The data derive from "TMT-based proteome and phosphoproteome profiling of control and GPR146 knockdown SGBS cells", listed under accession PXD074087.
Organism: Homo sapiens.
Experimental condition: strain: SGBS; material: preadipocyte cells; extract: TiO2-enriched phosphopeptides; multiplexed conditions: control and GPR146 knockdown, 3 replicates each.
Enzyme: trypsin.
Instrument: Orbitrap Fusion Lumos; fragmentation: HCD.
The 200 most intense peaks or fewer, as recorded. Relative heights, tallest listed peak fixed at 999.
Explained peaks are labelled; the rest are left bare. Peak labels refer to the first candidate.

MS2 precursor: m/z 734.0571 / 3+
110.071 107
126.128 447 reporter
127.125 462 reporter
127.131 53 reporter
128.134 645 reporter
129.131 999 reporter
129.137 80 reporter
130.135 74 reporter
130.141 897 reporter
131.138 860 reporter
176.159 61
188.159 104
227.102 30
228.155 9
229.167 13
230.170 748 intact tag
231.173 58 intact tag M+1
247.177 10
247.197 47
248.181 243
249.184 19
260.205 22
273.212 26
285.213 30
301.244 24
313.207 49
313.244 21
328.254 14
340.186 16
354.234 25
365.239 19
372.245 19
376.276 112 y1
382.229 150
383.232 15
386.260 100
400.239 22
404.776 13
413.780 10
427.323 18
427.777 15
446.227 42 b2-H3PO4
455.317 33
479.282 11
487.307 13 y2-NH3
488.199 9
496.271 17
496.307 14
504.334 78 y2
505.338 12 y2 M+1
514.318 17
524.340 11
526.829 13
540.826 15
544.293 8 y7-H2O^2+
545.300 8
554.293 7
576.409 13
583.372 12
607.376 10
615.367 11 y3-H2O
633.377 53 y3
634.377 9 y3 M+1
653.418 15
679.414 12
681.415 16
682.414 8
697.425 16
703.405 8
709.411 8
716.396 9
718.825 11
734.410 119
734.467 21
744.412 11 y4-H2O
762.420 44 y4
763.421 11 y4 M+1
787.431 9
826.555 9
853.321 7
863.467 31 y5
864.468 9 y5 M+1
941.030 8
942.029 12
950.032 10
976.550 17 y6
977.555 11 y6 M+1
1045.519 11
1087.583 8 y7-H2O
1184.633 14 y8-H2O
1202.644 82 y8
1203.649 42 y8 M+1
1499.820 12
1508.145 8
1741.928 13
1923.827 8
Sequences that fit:
#1 [TMT6plex]-M[Oxidation]S[Phospho]PK[TMT6plex]PELTEEQK[TMT6plex]: 99%
Mods: a TMT 6/10/11-plex tag on the N-terminus, oxidation on M1, phosphorylation on S2, a TMT 6/10/11-plex tag on K4 and a TMT 6/10/11-plex tag on K12
Calculated monoisotopic mass: 2199.1467 Da
Bonds covered: 7 of 11
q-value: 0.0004
Protein's organism: Homo sapiens
Order taken from the database: M1-K4, P5-E6